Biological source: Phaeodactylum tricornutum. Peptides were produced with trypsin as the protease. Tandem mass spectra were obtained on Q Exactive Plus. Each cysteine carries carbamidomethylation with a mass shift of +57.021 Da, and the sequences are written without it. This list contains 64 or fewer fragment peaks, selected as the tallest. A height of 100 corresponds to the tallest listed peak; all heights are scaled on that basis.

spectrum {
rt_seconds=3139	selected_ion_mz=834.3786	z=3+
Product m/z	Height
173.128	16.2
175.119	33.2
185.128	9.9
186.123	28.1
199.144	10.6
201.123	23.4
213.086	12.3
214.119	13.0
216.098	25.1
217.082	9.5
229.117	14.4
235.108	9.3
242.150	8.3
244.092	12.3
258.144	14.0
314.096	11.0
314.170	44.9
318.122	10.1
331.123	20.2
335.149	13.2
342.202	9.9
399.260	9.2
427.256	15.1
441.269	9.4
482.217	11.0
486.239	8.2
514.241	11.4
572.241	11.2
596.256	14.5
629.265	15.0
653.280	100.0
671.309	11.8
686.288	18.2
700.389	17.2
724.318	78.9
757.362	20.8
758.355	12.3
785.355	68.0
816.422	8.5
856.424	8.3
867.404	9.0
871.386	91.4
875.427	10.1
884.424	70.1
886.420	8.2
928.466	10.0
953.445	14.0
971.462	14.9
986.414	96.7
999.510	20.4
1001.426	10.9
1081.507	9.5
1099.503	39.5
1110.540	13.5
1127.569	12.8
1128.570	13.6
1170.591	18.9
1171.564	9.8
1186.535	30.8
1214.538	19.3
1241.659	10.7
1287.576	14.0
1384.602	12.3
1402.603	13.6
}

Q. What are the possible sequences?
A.
1) NVYHDGVVSQDTSLDFAGNFCR, confident, 99%

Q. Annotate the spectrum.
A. internal-SL-CO (173.128), y1 (175.119), a2 (186.123), internal-SL (201.123), b2 (214.119), internal-SQ (216.098), internal-DT (217.082), internal-LD (229.117), internal-QD (244.092), y2-NH3 (318.122), internal-SQD (331.123), y2 (335.149), y3 (482.217), b4 (514.241), y4 (596.256), b5 (629.265), y5 (653.280), b6 (686.288), y6 (724.318), a7 (757.362), b14^2+ (758.355), b7 (785.355), a8 (856.424), b8-NH3 (867.404), y7 (871.386), b8 (884.424), b9 (971.462), y8 (986.414), b10-H2O (1081.507), y10 (1186.535), b11 (1214.538), y11 (1287.576), b13-H2O (1384.602)
Further peaks fit a co-eluting peptide: VVDLLQANNPDLVEK, 2+, precursor 833.95. Ions: b2 (199.144), b3 (314.170), b4 (427.256), y6 (700.389), y8 (928.466), y9 (999.510), y10 (1127.569)